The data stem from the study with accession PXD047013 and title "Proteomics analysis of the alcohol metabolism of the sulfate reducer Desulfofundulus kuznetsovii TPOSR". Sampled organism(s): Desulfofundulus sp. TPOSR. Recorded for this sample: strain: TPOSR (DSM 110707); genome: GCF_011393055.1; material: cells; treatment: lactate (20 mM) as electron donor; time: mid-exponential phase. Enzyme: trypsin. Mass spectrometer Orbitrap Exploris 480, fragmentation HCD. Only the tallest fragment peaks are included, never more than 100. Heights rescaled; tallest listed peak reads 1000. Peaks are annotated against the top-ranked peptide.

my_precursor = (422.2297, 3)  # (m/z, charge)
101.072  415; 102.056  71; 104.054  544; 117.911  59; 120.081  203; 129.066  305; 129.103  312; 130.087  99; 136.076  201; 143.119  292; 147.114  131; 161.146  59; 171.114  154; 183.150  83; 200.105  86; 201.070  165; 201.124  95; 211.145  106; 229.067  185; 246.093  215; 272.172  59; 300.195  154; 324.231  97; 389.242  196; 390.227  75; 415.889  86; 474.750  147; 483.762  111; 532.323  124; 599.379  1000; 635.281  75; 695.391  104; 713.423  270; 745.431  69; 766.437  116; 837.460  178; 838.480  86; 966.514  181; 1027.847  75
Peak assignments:
- y1 +K, 147.11
- y4 +WAK, 532.32
- y5 +Y, 695.39
- y6 +A, 766.44
- y7 +A, 837.46
- y8 +E, 966.51
- y8^2, 483.76
- b2 +GA, 129.07
- b3 +A, 200.11
- y1-H2O, 129.10
- y1-NH3, 130.09
- y8-H2O^2, 474.75
- a2, 101.07
- imm. E, 102.06
- imm. Y, 136.08
Peptide matches:
1. GAAVEAAYWAKK | very high
Mods: none
Peptide ends: one end was not made by the enzyme